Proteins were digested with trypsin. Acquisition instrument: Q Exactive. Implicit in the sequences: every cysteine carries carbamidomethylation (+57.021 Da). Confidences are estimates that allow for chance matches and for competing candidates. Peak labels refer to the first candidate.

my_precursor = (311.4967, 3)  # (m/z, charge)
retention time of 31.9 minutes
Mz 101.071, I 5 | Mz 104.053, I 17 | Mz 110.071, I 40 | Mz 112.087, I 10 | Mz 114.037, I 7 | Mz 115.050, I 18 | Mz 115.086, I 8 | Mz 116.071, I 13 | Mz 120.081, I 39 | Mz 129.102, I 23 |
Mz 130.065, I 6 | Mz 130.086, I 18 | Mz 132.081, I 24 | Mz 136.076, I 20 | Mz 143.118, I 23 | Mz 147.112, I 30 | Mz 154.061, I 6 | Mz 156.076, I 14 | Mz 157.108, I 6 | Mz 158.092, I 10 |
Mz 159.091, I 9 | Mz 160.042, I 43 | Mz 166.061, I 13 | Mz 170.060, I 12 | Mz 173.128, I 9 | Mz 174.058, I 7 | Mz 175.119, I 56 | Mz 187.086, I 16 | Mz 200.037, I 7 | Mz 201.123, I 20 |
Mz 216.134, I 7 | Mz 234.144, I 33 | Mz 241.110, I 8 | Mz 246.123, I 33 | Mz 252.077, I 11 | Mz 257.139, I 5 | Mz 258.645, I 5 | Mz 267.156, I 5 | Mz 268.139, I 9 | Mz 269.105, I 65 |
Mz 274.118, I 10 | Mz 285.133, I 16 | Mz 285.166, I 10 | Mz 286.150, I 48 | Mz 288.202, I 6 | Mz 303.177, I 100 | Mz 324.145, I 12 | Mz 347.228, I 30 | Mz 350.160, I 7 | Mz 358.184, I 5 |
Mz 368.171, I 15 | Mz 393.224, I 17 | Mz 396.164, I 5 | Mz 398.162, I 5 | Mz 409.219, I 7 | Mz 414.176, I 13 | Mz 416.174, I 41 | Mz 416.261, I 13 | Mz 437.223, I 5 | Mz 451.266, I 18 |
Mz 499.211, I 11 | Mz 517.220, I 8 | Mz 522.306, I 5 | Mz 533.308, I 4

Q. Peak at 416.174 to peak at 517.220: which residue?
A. Subtraction gives 101.046, which matches the residue mass of threonine (T) (101.048).

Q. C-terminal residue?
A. It is arginine (R).

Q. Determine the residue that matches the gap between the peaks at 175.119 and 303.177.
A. The difference is 128.058, which corresponds to glutamine (Q), residue mass 128.059.

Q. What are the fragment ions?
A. 101.071 = imm(Q) | 104.053 = imm(M) | 110.071 = imm(H) | 112.087 = imm(R-NH3) | 120.081 = imm(F) | 157.108 = y(1)-H2O | 158.092 = y(1)-NH3 | 175.119 = y(1) | 241.110 = a(2) | 257.139 = HF-CO internal | 269.105 = b(2) | 285.133 = HF internal | 285.166 = y(2)-H2O | 286.150 = y(2)-NH3 | 303.177 = y(2) | 398.162 = b(3)-H2O | 416.174 = b(3) | 416.261 = y(3) | 499.211 = b(4)-H2O | 517.220 = b(4)

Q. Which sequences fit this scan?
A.
  MHFTIQR (very likely, 95%)